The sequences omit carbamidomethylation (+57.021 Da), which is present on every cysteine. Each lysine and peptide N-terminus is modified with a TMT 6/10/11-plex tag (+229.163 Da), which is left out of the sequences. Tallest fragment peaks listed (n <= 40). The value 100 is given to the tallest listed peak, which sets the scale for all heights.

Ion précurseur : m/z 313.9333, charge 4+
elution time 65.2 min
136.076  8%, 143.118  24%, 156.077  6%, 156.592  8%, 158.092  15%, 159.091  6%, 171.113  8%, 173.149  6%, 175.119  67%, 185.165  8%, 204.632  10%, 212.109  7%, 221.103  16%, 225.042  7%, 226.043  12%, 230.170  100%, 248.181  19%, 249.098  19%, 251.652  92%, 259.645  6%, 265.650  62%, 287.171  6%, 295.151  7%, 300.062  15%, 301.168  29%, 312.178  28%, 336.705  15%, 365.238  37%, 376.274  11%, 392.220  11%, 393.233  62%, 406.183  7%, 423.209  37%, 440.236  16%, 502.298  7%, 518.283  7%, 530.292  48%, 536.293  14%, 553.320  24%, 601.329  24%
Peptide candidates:
* YHAVLQHR, probability 0.99
PTMs: only the fixed ones; Chemical formula: C54[13C]4H90N17[15N]O13; Monoisotopic mass: 1251.7039 Da; Backbone bonds with an ion: 7 of 7; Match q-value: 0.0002; Protein: Kanadaptin (SLC4A1AP, Q9BWU0); Protein positions: 155-162; Precursor neutral mass: 1251.704 Da
Fragment assignments: 136.076 immonium Y; 143.118 AV-CO internal; 156.592 y2++; 158.092 y1-NH3; 171.113 AV internal; 175.119 y1; 212.109 y3-NH3++; 230.170 whole tag; 265.650 b2++; 295.151 y2-NH3; 301.168 b3++; 312.178 y2; 365.238 a1; 393.233 b1; 423.209 y3-NH3; 440.236 y3; 502.298 a2; 530.292 b2; 536.293 y4-NH3; 553.320 y4; 601.329 b3

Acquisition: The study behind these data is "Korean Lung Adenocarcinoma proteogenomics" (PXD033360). The sample under study is from Homo sapiens. The sample: material: lung tissue; clinical group: never-smoker lung adenocarcinoma without EGFR or ALK alteration; extract: tryptic peptides, high-pH reversed-phase fraction, global proteome; fraction: 3. For digestion, trypsin was used. Recorded with HCD fragmentation (instrument: Q Exactive).